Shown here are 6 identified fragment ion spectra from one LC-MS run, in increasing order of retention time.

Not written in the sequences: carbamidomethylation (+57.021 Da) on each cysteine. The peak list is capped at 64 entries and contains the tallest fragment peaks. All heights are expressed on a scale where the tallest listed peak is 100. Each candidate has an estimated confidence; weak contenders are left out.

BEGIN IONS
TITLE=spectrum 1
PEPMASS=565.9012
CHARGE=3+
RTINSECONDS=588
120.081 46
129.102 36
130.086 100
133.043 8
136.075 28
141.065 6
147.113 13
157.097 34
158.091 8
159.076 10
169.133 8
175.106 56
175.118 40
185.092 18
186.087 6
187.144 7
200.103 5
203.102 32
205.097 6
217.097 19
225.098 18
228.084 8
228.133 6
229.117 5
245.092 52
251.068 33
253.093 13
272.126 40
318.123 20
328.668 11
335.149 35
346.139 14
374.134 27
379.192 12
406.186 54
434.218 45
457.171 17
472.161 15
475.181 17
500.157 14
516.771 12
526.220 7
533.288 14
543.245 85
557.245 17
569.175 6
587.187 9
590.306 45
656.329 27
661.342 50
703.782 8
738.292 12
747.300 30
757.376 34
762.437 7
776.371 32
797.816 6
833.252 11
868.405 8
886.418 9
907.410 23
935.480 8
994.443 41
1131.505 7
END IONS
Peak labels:
mz,ion
175.12,y1+ +R
335.15,y2+ +C
434.22,y3+ +V
533.29,y4+ +V
590.31,y5+ +G
661.34,y6+ +A
776.37,y7+ +D
907.41,y8+ +M
994.44,y9+ +S
1131.51,y10+ +H
703.78,y12++ +CN(deam)
747.30,y13++ +S
797.82,y14++ +T
203.10,b2+ +TT
158.09,y1-NH3+
318.12,y2-NH3+
557.25,y10-H2O++
738.29,y13-H2O++
185.09,b2-H2O+
272.13,b3-H2O+
175.11,a2+
228.13,int AGV
500.16,int SCN(deam)H
133.04,imm(C(cam))
Ranking: {"TTSCN(deam)HSMDAGVVCR": "98%"}
Bond coverage: 13 of 14
Measured neutral mass: 1694.682 Da

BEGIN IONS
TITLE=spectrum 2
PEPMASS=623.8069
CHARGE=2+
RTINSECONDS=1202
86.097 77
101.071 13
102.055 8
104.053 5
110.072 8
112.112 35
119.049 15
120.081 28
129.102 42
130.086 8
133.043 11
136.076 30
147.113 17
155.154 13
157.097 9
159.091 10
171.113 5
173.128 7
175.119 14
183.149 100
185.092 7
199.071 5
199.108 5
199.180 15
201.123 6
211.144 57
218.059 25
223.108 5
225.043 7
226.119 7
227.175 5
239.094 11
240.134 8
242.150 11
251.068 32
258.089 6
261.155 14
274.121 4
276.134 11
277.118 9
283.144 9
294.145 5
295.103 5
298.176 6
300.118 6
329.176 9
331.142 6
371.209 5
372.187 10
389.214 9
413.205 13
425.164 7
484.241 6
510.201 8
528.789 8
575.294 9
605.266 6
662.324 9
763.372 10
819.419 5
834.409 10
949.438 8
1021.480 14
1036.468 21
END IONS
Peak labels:
mz,ion
147.11,y1+ +K
261.16,y2+ +N
389.21,y3+ +Q
575.29,y4+ +W
662.32,y5+ +S
763.37,y6+ +T
834.41,y7+ +A
949.44,y8+ +D
1036.47,y9+ +S
211.14,b2+ +(+26)-LA
298.18,b3+ +S
413.21,b4+ +D
484.24,b5+ +A
129.10,y1-H2O+
130.09,y1-NH3+
372.19,y3-NH3+
112.11,a1+
183.15,a2+
86.10,imm(L/I)
101.07,imm(Q)
159.09,imm(W)
Ranking: {"(+26)-LASDATSWQNK": "85%"}
Bond coverage: 9 of 10
Measured neutral mass: 1245.599 Da

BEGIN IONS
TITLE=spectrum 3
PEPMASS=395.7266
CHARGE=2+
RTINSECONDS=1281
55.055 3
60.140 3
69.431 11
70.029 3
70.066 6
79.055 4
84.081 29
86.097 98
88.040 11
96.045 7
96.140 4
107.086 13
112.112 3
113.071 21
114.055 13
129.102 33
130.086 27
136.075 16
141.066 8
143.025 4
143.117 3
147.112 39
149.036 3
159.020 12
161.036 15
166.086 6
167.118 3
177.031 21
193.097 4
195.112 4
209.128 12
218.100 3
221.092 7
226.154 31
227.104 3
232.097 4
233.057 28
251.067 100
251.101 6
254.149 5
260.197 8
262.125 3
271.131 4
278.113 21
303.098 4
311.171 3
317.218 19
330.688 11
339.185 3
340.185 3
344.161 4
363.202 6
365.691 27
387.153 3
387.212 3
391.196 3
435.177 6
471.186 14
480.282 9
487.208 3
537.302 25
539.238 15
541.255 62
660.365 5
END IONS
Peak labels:
mz,ion
147.11,y1+ +K
260.20,y2+ +L
317.22,y3+ +G
480.28,y4+ +Y
537.30,y5+ +G
141.07,b1+ +(+26)-N
254.15,b2+ +L
311.17,b3+ +G
129.10,y1-H2O+
130.09,y1-NH3+
113.07,a1+
226.15,a2+
387.21,precursor-NH3++
278.11,int GYG
391.20,int LGYG
84.08,imm(K-NH3)
86.10,imm(L/I)
136.08,imm(Y)
Ranking: {"(+26)-NLGYGLK": "90%"}
Bond coverage: 6 of 6
Measured neutral mass: 789.439 Da

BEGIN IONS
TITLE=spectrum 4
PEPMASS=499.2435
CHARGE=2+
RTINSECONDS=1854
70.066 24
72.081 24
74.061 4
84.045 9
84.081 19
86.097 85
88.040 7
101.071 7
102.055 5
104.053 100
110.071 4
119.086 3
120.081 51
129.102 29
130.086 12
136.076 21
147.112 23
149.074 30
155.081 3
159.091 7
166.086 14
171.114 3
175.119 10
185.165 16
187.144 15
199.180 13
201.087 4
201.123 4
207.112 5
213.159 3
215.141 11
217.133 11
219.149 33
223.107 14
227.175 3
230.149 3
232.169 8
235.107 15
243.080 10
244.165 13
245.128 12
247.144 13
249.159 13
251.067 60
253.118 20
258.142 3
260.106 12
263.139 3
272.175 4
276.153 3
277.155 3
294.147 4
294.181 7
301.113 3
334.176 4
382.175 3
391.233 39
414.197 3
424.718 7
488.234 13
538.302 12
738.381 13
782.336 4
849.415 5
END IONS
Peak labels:
mz,ion
147.11,y1+ +K
294.18,y2+ +F
391.23,y3+ +P
538.30,y4+ +F
334.18,y5++ +E
738.38,y6+ +A
260.11,b2+ +MQ
129.10,y1-H2O+
130.09,y1-NH3+
277.16,y2-NH3+
849.42,y7-NH3+
424.72,y7-H2O++
243.08,b2-NH3+
70.07,imm(P)
84.05,imm(E-H2O)
84.08,imm(K-NH3)
101.07,imm(Q)
102.06,imm(E)
104.05,imm(M)
120.08,imm(F)
Ranking: {"MQAEFPFK": "99%"}
Bond coverage: 6 of 7
Measured neutral mass: 996.472 Da

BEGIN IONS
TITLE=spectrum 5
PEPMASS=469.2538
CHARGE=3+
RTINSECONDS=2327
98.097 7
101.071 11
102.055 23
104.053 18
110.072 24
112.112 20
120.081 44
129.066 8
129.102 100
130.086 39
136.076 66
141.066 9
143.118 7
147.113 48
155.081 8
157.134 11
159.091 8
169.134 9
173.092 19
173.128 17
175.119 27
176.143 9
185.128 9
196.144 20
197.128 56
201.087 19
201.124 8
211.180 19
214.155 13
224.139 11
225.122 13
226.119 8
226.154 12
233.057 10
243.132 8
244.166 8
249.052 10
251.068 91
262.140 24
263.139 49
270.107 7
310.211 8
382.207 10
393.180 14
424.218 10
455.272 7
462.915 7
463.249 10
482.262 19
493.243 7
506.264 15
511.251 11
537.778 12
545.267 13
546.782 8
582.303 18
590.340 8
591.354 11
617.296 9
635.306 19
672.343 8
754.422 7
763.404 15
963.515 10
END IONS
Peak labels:
mz,ion
147.11,y1+ +K
262.14,y2+ +D
393.18,y3+ +M
506.26,y4+ +L
635.31,y5+ +E
763.40,y6+ +K
382.21,y6++
963.52,y8+ +SL
482.26,y8++
546.78,y9++ +E
582.30,y10++ +A
129.10,y1-H2O+
130.09,y1-NH3+
617.30,y5-H2O+
537.78,y9-H2O++
224.14,b2-H2O+
225.12,b2-NH3+
424.22,b4-H2O+
511.25,b5-H2O+
101.07,a1+
214.16,a2+
462.92,precursor-H2O+++
102.06,imm(E)
104.05,imm(M)
463.25,precursor-H2O+++ isotope
Ranking: {"QLAESLKELMDK isolated at M+1": "99%"}
Bond coverage: 9 of 11
Measured neutral mass: 1404.740 Da (M+1 peak)

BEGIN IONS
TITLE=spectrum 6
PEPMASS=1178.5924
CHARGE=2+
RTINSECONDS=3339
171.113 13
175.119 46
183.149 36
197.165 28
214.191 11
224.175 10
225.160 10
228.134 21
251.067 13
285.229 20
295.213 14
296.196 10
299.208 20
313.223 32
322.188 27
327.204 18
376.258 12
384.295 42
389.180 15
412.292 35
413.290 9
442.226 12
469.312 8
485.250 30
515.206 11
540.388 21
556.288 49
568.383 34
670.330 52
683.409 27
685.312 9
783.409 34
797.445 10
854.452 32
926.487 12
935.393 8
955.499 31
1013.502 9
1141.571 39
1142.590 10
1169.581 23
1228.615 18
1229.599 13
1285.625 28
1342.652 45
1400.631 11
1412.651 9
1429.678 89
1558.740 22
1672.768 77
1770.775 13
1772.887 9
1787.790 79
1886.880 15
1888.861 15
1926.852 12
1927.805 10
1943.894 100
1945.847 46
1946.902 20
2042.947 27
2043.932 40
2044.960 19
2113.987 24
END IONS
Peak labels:
mz,ion
175.12,y1+ +R
322.19,y2+ +F
485.25,y3+ +Y
556.29,y4+ +A
670.33,y5+ +N
783.41,y6+ +L
854.45,y7+ +A
955.50,y8+ +T
1141.57,y9+ +W
1228.62,y10+ +S
1285.63,y11+ +G
1342.65,y12+ +G
1429.68,y13+ +S
1558.74,y14+ +E
1672.77,y15+ +N
1787.79,y16+ +D
1886.88,y17+ +V
1943.89,y18+ +G
2042.95,y19+ +V
2113.99,y20+ +A
313.22,b3+ +KIA
412.29,b4+ +V
469.31,b5+ +G
568.38,b6+ +V
683.41,b7+ +D
797.45,b8+ +N
926.49,b9+ +E
1412.65,y13-NH3+
1770.78,y16-NH3+
1926.85,y18-NH3+
224.18,b2-H2O+
225.16,b2-NH3+
295.21,b3-H2O+
296.20,b3-NH3+
214.19,a2+
285.23,a3+
384.30,a4+
540.39,a6+
1169.58,precursor-NH3++
171.11,int AV
228.13,int LN
327.20,int AVGV
Ranking: {"KIAVGVDNESGGSWTALNAYFR isolated at M+1": "99%"}
Bond coverage: 20 of 21
Measured neutral mass: 2355.170 Da (M+1 peak)

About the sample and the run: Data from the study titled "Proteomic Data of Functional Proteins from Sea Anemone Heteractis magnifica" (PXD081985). Proteins of the sea anemone Heteractis magnifica tentacle and column were profiled by integrating transcriptome and shotgun proteomics to catalogue venom and functional protein families. This deposit holds tissue proteome runs; the tissues were compared descriptively. Sample details: organism: Heteractis magnifica; material: tentacle tissue. Protein cleavage by trypsin. These are HCD spectra acquired on Q Exactive.